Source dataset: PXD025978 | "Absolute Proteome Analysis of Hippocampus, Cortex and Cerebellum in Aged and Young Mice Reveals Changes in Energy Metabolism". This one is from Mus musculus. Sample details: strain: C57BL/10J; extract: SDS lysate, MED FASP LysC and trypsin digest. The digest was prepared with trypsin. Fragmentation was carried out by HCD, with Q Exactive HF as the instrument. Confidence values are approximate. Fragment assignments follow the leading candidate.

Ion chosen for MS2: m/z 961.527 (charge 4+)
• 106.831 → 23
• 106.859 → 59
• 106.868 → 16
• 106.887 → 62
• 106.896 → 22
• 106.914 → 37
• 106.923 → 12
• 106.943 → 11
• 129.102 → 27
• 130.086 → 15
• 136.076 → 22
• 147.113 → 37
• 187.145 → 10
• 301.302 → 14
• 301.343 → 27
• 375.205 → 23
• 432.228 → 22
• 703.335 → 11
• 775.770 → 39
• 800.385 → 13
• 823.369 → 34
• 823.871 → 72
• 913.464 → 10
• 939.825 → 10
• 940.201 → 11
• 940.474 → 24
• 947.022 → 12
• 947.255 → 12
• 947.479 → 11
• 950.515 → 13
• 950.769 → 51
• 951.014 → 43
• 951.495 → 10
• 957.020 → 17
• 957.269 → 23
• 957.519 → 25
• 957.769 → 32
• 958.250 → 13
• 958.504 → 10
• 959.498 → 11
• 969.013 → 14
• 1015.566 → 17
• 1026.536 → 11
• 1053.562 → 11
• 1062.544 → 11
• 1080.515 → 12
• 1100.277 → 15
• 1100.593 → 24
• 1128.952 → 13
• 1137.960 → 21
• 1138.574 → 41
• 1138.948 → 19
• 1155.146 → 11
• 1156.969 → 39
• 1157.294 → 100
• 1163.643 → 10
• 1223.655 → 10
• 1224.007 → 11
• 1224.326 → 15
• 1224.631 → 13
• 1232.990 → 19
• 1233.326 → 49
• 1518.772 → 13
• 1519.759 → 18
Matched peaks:
- y1+, 147.11
- y3+, 375.21
- y4+, 432.23
- y20+++, 775.77
- y27+++, 1053.56
- b7+, 800.39
- b8+, 913.46
- b13+, 1518.77
- b24+++, 959.50
- b28+++, 1100.28
- b29+++, 1137.96
- b30+++, 1156.97
- b32+++, 1232.99
- y1-H2O+, 129.10
- y1-NH3+, 130.09
- a2+, 187.15
- prec-H2O++++, 957.02
- prec-NH3++++, 957.27
- imm. Y, 136.08
- prec-NH3++++ iso1, 957.52
- prec-NH3++++ iso2, 957.77
- b30+++ iso1, 1157.29
- b32+++ iso1, 1233.33
Top candidate: TLRGQEDLILSYEPVTRQEINYTRPVIILGPMK (90%)
Monoisotopic mass: 3842.0764 Da | Explained intensity: 41% | From protein: Disks large homolog 2 (Dlg2, Q91XM9) | Protein's organism: Mus musculus | Order taken from the database: T1-E6, I9-E13, P14-R24, P25-I28, P31-M32